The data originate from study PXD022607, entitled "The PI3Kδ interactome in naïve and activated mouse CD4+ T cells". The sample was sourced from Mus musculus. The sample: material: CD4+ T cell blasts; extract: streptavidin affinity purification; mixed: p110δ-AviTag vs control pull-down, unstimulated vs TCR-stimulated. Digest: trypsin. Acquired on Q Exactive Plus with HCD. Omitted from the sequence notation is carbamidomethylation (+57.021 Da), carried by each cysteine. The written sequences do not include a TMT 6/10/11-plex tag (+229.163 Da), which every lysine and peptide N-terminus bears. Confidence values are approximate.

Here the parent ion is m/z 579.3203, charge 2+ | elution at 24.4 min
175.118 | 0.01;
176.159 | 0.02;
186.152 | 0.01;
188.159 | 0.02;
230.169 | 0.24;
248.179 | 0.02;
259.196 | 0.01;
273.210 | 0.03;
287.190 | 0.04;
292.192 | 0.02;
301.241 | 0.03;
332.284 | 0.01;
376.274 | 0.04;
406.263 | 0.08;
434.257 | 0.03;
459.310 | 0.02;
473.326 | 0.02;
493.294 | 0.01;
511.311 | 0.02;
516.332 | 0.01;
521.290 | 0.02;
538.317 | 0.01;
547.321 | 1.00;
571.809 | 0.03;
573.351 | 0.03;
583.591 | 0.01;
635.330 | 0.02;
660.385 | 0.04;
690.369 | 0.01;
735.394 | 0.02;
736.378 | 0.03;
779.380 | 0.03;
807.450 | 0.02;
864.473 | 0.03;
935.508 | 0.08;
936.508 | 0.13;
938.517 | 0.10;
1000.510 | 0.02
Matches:
#1 GFSGGM(+15.99)K - fairly high, 90%
Calculated monoisotopic mass: 1156.6316 Da
Precursor error: -4.8 ppm
Matched intensity: 69%
Backbone bonds with an ion: 5 of 6
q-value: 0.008
Order not fixed by the main ion series: none
Ion assignments: 230.169: whole tag, 259.196: a1+, 287.190: b1+, 376.274: y1+, 406.263: a2+, 434.257: b2+, 459.310: y2-CH4SO+, 493.294: a3+, 516.332: y3-CH4SO+, 521.290: b3+, 547.321: prec-CH4SO++, 573.351: y4-CH4SO+, 635.330: b5+, 660.385: y5-CH4SO+, 807.450: y6-CH4SO+